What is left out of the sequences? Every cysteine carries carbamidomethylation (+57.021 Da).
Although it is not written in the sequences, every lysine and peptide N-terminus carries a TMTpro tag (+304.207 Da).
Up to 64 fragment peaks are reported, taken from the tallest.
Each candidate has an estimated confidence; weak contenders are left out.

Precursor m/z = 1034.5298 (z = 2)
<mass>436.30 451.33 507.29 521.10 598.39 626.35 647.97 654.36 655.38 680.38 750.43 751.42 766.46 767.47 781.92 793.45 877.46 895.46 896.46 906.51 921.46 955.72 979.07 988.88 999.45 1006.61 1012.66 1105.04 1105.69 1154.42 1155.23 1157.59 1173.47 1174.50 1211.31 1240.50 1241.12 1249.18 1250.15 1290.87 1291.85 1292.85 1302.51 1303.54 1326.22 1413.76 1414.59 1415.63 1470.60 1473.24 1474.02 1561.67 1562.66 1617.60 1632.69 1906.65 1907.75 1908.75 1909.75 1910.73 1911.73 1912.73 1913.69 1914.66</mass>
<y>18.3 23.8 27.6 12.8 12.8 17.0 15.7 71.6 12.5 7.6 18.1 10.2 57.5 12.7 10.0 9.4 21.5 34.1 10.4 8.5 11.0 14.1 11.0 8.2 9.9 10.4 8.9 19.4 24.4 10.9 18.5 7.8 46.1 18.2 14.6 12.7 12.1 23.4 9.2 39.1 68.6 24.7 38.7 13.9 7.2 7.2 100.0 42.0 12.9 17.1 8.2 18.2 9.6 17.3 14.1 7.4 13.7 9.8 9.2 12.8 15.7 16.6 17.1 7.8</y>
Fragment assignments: 451.33: y1+ +K, 598.39: y2+ +F, 766.46: y4+ +PA, 895.46: y5+ +E, 1157.59: y7+ +FD, 1414.59: y9+ +PC, 1561.67: y10+ +F, 1632.69: y11+ +A, 436.30: b1+ +M, 507.29: b2+ +A, 654.36: b3+ +F, 1173.47: b7+, 1302.51: b8+ +E, 1470.60: b10+ +PA, 1617.60: b11+ +F, 877.46: y5-H2O+, 626.35: a3+, 655.38: b3+ iso1, 767.47: y4+ iso1, 896.46: y5+ iso1, 1174.50: b7+ iso1, 1303.54: b8+ iso1, 1415.63: y9+ iso1, 1562.66: y10+ iso1
Shortlist: {"MAFPCFDEPAFK": 0.99}
Calculated mass: 2067.0455 Da
Intensity explained: 53%
Bond coverage: 8 of 11
From protein: Endoplasmic reticulum aminopeptidase 1 (ERAP1, Q9NZ08)
Protein positions: 189-200
Neutral mass: 2067.045 Da

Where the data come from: Origin (species): Homo sapiens. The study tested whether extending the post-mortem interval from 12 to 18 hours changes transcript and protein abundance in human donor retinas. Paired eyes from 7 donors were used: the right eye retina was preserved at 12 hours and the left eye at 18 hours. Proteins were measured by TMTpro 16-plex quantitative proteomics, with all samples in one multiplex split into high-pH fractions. Recorded for this sample: material: retina (macular punch inferior to fovea); mixed in multiplex: post-mortem interval 12 h and 18 h, 7 donors; fraction: high pH fraction 31% acetonitrile. Protease: trypsin. Measured on Orbitrap Eclipse (CID). The fragment scans are low resolution (about ±0.5 m/z).